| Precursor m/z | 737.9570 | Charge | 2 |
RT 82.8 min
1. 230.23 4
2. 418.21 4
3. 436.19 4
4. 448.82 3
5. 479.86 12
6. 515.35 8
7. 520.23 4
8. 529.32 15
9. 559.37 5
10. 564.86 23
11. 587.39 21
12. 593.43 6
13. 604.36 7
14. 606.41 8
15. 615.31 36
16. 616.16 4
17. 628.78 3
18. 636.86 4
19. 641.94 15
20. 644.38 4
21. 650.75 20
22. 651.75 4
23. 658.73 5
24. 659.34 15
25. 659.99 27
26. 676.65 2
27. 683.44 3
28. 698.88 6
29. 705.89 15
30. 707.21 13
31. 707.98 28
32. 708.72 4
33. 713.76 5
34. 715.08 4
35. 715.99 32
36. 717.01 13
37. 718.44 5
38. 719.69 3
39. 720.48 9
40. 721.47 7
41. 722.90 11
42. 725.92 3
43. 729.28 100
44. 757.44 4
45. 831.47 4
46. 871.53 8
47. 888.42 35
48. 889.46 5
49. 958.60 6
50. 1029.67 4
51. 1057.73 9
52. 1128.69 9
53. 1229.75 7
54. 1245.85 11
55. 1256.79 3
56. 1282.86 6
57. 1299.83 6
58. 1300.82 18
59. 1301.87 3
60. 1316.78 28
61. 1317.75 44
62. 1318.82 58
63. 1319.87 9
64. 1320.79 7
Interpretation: [+229.1629]-K[+229.1629]GLNSVATAR
Estimated confidence: confident
Mods: a TMT 6/10/11-plex tag on the N-terminus and a TMT 6/10/11-plex tag on K1
Formula: C58[13C]8H117N17[15N]2O18
Calculated mass: 1473.9033 Da
Cleavages seen: 9 of 9
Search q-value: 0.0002
Protein's organism: Rattus norvegicus
Observed mass: 1473.899 Da
Stretches of unproven order: none
Fragment annotation: y4 (418.21) | b5++ (479.86) | b6++ (529.32) | a1 (559.37) | b7++ (564.86) | b1 (587.39) | y6 (604.36) | b8++ (615.31) | b2 (644.38) | y7 (718.44) | p-H2O++ (729.28) | b3 (757.44) | y8 (831.47) | y9 (888.42) | y9 M+1 (889.46) | b5 (958.60) | a6 (1029.67) | b6 (1057.73) | b7 (1128.69) | b8 (1229.75) | b9-H2O (1282.86) | b9 (1300.82) | b9 M+1 (1301.87)

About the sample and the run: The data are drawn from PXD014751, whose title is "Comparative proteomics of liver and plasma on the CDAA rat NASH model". Sample: Rattus norvegicus. Sample conditions: strain: Han Wistar (RjHan:WI); time: 12 weeks on diet; diet: CDAA and CSAA animals mixed in one TMT plex. Enzymatic digestion was performed using trypsin. Run on Orbitrap Fusion Lumos, fragmented with CID. Fragments were measured at unit resolution, so match them within 0.5 m/z.